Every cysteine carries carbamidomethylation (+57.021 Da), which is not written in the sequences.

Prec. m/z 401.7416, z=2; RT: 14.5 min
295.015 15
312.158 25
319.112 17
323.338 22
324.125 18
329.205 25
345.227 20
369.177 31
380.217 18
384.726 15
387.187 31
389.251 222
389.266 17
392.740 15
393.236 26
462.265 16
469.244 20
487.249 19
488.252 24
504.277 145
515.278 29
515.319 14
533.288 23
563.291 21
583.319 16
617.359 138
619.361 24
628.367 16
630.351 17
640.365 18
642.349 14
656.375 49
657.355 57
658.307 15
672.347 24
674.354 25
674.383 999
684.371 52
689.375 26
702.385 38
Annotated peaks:
y_3: 389.25
y_4: 504.28
y_5: 617.36
y_6: 674.38
b_5: 515.28
b_6: 628.37
y_4-NH3: 487.25
y_6-H2O: 656.38
y_6-NH3: 657.36
prec-H2O(2+): 392.74
internal-GLDT: 387.19
Plausible peptides:
* KGLDTLR, almost certain
PTMs: none; Calculated mass: 801.4709 Da; Mass error: -2.7 ppm; Intensity explained: 73%; Cleavages seen: 6 of 6; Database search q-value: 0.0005; Protein match: Pentapeptide repeat protein (CCNA_02342, A0A0H3CBU5); Taxon: Caulobacter vibrioides; Stretches of unproven order: none

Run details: Taxon: Caulobacter vibrioides NA1000. Sample conditions: strain: NA1000; medium: PYE. Enzymatic digestion was performed using trypsin. The peptides were measured on timsTOF Pro.